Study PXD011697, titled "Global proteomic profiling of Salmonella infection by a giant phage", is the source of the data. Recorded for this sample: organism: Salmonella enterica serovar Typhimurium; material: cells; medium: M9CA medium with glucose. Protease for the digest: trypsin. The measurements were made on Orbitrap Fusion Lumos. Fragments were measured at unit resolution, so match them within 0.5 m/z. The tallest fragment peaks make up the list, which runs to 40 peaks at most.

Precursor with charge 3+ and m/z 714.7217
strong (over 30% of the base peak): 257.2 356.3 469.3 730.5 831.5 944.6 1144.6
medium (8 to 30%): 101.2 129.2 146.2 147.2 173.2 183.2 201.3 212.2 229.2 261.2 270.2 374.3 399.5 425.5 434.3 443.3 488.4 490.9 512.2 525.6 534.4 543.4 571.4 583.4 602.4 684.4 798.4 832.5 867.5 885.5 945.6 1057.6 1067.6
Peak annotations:
101.2: a1+
229.2: a2+
257.2: b2+
261.2: y2+
356.3: b3+
374.3: y3+
469.3: b4+
488.4: y4+
490.9: b9-H2O++
534.4: b10-H2O++
543.4: b10++
583.4: b5+
602.4: y5+
684.4: b6+
730.5: y6+
798.4: b7+
831.5: y7+
832.5: y7+ M+1
867.5: b8-H2O+
885.5: b8+
944.6: y8+
945.6: y8+ M+1
1057.6: y9+
1067.6: b10-H2O+
1144.6: y10+
Peptide: (cam)-AQVINTNSLSLLTQNNLNK
How sure: tentative
Could also be: (cam)-AQVINTNSLSLITQNNINK (speculative)
These differ only by I and L, which have the same mass.
Measured neutral mass: 2141.143 Da